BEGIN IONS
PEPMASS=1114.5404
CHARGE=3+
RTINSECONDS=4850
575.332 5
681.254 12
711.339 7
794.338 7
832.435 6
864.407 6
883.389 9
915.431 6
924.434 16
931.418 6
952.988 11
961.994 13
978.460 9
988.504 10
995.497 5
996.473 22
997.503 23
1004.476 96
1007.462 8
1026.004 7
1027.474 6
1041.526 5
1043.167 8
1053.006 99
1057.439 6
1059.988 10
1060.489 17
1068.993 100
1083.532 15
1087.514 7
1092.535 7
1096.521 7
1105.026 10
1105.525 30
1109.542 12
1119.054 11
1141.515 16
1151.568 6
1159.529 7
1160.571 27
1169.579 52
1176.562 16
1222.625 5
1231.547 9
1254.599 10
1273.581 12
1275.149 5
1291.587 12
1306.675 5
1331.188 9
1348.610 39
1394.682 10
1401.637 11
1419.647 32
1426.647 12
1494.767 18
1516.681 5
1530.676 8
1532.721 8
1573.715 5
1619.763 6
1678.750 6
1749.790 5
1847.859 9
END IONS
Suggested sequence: LTPRPSPSPMIESTPMSIAGDATPLLDEM(+15.99)DR (confidence 90%)
Modified residues: oxidation on M29 | Formula: C141H233N37O50S3 | Monoisotopic mass: 3340.5989 Da | Precursor mass error: +0.1 ppm | Bonds covered: 13 of 30 | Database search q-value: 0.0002
Annotation: 681.254: y5; 794.338: y6; 915.431: y17-H2O 2+; 924.434: y17 2+; 952.988: b18-H2O 2+; 961.994: b18 2+; 988.504: b19-H2O 2+; 997.503: b19 2+; 1004.476: y8; 1041.526: y9-CH4SO; 1043.167: y29 3+; 1083.532: b21 2+; 1087.514: y9-H2O; 1105.525: y9; 1119.054: b22 2+; 1159.529: y10-NH3; 1160.571: b23-H2O 2+; 1169.579: b23 2+; 1176.562: y10; 1273.581: y11-H2O; 1291.587: y11; 1306.675: b12; 1331.188: b26 2+; 1348.610: y12; 1401.637: y13-H2O; 1419.647: y13; 1494.767: b14; 1532.721: y14; 1619.763: y15; 1847.859: y17

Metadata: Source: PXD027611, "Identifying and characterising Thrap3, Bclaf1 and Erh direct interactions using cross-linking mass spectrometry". Species of origin: Mus musculus. Endogenous BAF complex was immunoprecipitated with an anti-Arid1a antibody from mouse embryonic stem cell nuclear extracts and cross-linked on beads with the MS-cleavable cross-linker DSSO to map protein interaction surfaces. Several independent cross-linking experiments were analysed, revealing cross-links among co-purifying Thrap3, Bclaf1 and Erh. Conditions of this sample: strain: mouse embryonic stem cells; material: nuclear extract; treatment: DSSO cross-linking; extract: anti-ARID1A immunoprecipitation, high-pH reversed-phase fractionated. The proteins had been digested by trypsin. The peptide ions were fragmented by CID; the mass spectrometer was Orbitrap Fusion Lumos.